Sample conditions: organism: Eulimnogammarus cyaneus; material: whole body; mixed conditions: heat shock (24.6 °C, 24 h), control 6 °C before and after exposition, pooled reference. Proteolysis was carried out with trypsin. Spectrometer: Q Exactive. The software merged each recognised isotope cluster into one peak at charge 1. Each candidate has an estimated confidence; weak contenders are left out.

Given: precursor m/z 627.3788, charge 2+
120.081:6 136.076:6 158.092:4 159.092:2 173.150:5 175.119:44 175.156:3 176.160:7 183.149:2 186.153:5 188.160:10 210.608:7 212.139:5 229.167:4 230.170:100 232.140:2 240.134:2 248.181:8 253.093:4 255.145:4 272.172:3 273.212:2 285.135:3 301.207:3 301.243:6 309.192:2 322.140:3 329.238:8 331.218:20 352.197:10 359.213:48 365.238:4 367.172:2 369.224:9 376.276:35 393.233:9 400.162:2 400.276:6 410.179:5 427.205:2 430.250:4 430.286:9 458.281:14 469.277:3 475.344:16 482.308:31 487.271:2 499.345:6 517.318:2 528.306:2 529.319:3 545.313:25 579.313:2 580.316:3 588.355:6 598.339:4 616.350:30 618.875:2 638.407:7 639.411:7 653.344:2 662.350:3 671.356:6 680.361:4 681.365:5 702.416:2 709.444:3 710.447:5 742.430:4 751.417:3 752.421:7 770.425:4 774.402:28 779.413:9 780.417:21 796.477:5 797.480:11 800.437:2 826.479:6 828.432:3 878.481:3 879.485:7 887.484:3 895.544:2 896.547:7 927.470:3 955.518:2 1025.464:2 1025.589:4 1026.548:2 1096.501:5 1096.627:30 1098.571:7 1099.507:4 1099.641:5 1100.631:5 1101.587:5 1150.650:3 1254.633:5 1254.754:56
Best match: [TMT6plex]-EVSAYVK[TMT6plex]
Certainty: firm, 99%
Could also be: none
Mods: a TMT 6/10/11-plex tag on the N-terminus and a TMT 6/10/11-plex tag on K7
Chemical formula: C52[13C]8H98N10[15N]2O16
Calculated mass: 1252.7433 Da
Error: -0.2 ppm
Bonds covered: 6 of 6
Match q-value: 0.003
Residues the ladder does not order: none
Ion assignments: whole tag at 230.170 | b1 at 359.213 | y1 at 376.276 | b4 at 616.350 | b3 at 545.313 | a1 at 331.218 | y2 at 475.344 | b2 at 458.281 | b5 at 779.413 | a2 at 430.286 | y3 at 638.407 | Y immonium at 136.076 | a4 at 588.355 | y5 at 796.477 | b4-H2O at 598.339 | b6 at 878.481 | y4 at 709.444 | a5 at 751.417 | internal SAY at 322.140 | a3 at 517.318 | y6 at 895.544